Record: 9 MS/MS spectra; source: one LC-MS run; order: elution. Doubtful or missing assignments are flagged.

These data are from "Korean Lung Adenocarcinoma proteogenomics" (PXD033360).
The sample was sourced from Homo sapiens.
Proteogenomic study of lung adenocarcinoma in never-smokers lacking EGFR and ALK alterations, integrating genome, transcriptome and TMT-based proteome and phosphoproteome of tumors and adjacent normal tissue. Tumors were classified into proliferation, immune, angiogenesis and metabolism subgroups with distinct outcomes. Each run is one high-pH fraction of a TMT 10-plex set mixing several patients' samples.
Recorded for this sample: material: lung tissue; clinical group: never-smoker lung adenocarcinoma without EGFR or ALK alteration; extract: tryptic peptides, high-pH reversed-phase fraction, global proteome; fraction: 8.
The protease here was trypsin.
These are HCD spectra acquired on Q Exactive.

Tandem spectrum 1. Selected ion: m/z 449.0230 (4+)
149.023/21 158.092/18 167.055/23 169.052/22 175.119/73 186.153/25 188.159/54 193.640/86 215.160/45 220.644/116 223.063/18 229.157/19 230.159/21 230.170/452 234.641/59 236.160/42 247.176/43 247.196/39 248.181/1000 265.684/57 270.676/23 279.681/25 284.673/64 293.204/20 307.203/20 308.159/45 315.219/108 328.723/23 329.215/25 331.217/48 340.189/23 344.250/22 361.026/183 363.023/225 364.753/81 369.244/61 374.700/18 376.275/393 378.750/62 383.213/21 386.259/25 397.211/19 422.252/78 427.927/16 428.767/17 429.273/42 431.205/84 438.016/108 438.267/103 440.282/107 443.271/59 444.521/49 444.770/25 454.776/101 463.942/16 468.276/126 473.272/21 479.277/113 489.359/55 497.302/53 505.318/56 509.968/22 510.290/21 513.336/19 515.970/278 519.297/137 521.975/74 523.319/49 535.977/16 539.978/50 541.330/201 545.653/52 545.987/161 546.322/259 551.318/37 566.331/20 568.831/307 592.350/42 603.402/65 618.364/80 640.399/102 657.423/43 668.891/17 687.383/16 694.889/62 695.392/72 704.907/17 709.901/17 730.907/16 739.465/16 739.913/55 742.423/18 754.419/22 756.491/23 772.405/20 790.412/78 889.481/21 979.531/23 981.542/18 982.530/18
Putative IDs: no reliable match

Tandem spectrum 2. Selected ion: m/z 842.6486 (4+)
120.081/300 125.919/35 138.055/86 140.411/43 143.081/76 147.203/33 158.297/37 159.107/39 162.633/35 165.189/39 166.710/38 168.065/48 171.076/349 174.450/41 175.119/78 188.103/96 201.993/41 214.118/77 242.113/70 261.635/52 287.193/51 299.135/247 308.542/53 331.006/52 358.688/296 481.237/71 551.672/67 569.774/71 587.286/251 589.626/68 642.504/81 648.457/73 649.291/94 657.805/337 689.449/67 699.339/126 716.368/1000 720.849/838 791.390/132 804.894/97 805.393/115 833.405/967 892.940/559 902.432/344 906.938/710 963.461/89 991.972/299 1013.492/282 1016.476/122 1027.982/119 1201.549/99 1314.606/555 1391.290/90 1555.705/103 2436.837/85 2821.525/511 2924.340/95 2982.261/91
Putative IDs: no confident match

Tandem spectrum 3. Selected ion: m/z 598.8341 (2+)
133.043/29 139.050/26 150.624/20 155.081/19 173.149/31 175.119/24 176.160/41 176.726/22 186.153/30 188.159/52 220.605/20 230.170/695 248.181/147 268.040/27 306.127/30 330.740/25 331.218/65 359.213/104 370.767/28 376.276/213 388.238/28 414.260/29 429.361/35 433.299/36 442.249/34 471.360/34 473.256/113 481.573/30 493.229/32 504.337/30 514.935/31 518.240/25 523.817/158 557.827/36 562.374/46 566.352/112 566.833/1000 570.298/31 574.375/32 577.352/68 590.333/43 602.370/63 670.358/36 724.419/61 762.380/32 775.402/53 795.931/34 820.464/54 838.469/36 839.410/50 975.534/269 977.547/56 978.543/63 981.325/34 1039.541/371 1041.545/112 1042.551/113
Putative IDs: unassigned

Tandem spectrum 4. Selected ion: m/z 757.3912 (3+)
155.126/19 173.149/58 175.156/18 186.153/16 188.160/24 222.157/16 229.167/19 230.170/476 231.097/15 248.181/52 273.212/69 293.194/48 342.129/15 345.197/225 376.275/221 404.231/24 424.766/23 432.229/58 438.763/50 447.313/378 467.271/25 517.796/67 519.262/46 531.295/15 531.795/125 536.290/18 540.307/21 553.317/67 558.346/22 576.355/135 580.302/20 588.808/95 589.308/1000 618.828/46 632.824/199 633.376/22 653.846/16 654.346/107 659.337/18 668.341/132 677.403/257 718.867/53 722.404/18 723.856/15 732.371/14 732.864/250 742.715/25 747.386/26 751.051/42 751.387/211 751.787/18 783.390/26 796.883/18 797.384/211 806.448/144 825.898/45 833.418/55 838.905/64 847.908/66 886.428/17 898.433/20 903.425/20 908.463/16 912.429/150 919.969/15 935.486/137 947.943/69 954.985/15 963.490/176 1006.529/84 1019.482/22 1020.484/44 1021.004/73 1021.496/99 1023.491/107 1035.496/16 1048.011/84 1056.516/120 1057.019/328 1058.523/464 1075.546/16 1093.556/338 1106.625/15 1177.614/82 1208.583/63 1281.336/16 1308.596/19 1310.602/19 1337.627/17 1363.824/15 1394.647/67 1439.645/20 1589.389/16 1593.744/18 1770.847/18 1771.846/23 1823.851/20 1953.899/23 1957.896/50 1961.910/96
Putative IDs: unassigned

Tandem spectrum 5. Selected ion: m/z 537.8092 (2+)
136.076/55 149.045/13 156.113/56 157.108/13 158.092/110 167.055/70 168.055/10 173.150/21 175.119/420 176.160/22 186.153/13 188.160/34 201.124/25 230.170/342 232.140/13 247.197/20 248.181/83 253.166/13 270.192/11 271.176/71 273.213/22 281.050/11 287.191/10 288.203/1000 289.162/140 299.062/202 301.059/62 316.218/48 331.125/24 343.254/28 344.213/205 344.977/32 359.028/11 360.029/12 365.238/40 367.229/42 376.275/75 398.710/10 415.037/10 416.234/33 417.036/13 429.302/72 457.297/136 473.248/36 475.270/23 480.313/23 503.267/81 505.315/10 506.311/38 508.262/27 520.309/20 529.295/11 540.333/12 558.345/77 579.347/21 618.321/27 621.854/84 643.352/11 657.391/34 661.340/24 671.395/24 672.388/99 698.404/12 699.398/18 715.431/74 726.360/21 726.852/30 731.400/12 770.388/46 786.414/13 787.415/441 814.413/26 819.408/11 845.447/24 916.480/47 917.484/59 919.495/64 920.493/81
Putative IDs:
- [+229.1629]-NITNDLR 0.45
- [+229.1629]-NITNDIR 0.25
These differ only by I and L, which have the same mass.
Fragment annotation under the best match:
y1	175.12
y2	288.20
y5	618.32
y6	731.40
b1	344.21
b2	457.30
b3	558.35
b4	672.39
b5	787.42
y1-H2O	157.11
y1-NH3	158.09
y2-H2O	270.19
y2-NH3	271.18
b3-H2O	540.33
b5-NH3	770.39
a1	316.22
a2	429.30
precursor-NH3++	529.30
internal TND	331.13
whole tag	230.17

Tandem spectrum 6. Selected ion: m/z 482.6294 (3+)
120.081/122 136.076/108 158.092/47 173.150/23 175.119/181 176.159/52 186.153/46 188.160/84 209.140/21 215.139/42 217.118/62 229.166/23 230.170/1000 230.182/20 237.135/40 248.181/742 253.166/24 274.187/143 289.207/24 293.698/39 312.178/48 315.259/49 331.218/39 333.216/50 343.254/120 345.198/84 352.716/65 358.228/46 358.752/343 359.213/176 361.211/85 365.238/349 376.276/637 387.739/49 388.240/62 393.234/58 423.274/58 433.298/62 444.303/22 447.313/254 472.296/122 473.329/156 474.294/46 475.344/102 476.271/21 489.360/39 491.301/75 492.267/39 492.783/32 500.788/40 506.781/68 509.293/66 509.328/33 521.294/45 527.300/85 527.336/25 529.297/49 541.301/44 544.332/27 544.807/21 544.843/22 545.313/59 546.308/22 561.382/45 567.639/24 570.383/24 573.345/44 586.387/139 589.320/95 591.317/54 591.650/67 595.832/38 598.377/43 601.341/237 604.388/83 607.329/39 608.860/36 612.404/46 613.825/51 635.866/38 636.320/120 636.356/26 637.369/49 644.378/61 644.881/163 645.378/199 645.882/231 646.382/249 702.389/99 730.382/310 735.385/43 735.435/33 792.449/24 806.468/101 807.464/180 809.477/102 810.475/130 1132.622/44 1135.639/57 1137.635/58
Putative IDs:
- [+229.1629]-ELEEIRAK[+229.1629] 0.75
Fragment annotation:
y1	376.28
y2	447.31
y4++	358.75
y5++	423.27
y7++	544.33
b1	359.21
b2	472.30
b3	601.34
b4	730.38
y3-NH3	586.39
y3-NH3++	293.70
a1	331.22
a2	444.30
a3	573.35
a4	702.39
whole tag	230.17

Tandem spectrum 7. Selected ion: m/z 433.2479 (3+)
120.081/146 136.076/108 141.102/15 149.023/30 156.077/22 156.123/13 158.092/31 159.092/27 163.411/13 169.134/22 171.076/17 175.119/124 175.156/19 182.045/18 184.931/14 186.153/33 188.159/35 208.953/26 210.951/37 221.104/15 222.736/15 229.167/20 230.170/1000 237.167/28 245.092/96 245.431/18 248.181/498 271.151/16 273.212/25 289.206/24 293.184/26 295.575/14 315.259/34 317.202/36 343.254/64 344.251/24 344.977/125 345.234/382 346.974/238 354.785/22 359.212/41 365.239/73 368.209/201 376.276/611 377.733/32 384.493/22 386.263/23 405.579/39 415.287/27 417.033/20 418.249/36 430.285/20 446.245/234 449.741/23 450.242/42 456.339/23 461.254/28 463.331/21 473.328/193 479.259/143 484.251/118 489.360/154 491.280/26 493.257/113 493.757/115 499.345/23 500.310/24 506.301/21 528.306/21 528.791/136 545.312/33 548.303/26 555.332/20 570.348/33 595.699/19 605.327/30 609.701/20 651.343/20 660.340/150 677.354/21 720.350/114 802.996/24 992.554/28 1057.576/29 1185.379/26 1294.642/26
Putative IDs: unassigned

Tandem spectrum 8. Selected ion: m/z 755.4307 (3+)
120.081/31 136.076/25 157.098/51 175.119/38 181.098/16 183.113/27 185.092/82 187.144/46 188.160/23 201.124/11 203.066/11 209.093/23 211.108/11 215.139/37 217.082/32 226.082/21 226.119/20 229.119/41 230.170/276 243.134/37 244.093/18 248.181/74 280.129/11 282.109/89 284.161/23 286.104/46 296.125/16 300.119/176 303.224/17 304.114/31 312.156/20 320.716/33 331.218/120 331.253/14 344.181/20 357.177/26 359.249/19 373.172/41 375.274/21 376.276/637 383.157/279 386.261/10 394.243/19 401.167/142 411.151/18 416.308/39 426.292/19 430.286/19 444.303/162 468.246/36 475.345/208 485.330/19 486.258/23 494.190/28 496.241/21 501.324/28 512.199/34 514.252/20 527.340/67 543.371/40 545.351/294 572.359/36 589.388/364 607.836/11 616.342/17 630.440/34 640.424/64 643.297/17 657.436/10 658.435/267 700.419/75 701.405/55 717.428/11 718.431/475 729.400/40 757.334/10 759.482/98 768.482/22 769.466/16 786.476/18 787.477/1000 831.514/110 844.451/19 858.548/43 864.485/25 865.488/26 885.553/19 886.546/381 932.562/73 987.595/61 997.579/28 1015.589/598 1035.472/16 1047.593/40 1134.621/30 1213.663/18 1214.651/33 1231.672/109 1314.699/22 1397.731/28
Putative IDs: unknown

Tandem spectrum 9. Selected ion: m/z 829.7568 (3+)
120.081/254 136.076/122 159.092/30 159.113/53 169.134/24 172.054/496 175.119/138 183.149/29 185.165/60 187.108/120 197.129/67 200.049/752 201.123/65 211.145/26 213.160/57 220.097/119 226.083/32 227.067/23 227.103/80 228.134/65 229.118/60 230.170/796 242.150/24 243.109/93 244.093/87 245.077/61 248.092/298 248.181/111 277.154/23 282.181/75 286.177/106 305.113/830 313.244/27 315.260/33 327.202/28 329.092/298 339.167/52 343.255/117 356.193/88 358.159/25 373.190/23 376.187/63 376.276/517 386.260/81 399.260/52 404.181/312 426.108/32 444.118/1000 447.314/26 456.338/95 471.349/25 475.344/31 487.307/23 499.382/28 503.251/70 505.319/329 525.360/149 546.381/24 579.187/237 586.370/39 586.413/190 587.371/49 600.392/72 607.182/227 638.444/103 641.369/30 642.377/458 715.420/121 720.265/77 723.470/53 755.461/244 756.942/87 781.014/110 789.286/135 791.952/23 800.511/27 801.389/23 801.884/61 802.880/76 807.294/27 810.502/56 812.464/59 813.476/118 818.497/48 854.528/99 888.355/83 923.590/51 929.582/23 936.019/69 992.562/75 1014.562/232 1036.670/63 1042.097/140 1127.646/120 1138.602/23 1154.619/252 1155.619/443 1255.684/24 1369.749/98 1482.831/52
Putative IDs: unassigned